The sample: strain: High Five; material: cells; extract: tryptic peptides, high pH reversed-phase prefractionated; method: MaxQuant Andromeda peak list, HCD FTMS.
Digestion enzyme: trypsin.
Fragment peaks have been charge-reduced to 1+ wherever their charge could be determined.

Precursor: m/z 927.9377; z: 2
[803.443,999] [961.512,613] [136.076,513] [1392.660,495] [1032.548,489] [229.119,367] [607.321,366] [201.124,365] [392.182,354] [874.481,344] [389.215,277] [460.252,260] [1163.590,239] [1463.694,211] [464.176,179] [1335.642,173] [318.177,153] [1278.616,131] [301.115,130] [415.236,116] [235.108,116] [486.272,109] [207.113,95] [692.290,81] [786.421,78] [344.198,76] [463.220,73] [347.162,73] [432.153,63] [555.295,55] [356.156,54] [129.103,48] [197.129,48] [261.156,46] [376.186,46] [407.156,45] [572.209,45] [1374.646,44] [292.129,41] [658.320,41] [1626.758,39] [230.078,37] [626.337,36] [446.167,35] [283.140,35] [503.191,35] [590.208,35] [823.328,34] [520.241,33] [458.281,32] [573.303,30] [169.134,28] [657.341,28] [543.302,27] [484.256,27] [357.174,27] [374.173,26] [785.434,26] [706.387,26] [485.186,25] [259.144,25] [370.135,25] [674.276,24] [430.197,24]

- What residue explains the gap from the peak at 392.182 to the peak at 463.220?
  With a residue mass of 71.037, alanine (A) matches the gap of 71.038.

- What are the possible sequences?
  1. DIYAGGDMASAPVFAAGNK | confident, 99%

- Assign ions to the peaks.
  129.103 y(1)-H2O; 136.076 imm. Y; 169.134 int PV-CO; 197.129 int PV; 201.124 a(2); 207.113 int YA-CO; 229.119 b(2); 230.078 int GGD; 235.108 int YA; 261.156 y(2); 292.129 int YAG; 301.115 int AGGD; 318.177 y(3); 344.198 int PVF; 374.173 b(3)-H2O; 389.215 y(4); 392.182 b(3); 415.236 int APVF; 460.252 y(5); 463.220 b(4); 486.272 int PVFAA; 520.241 b(5); 607.321 y(6); 674.276 b(7)-H2O; 692.290 b(7); 706.387 y(7); 786.421 y(8)-NH3; 803.443 y(8); 823.328 b(8); 874.481 y(9); 961.512 y(10); 1032.548 y(11); 1163.590 y(12); 1278.616 y(13); 1335.642 y(14); 1374.646 y(15)-H2O; 1392.660 y(15); 1463.694 y(16); 1626.758 y(17)